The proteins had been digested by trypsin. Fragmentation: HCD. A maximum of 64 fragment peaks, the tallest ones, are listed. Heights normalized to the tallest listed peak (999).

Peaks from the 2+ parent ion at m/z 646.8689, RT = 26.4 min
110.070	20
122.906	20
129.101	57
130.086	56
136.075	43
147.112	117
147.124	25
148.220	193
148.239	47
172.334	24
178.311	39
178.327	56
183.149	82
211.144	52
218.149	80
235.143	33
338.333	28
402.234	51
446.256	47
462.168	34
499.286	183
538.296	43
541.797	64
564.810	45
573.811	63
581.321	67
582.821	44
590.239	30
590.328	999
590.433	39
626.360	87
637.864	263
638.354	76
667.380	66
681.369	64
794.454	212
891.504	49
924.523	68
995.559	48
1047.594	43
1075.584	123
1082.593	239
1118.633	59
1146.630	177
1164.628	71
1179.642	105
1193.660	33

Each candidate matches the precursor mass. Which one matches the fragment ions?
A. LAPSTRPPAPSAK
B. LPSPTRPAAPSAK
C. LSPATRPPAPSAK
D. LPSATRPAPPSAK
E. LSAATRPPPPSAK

The answer is D, LPSATRPAPPSAK. Series b and y, matched ions: 14 for A, 15 for B, 15 for C, 20 for D and 13 for E.

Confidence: 0.99
Peak annotations:
  129.101 y1-H2O
  130.086 y1-NH3
  147.112 y1
  183.149 a2
  211.144 b2
  218.149 y2
  402.234 y4
  446.256 b9(2+)
  499.286 y5
  538.296 b11(2+)
  541.797 y11(2+)
  564.810 b12-H2O(2+)
  573.811 b12(2+)
  581.321 y12-H2O(2+)
  590.328 y12(2+)
  626.360 b6
  637.864 precursor-H2O(2+)
  638.354 precursor-NH3(2+)
  667.380 y7
  794.454 b8
  891.504 b9
  924.523 y9
  995.559 y10
  1047.594 a11
  1075.584 b11
  1082.593 y11
  1118.633 a12
  1146.630 b12
  1179.642 y12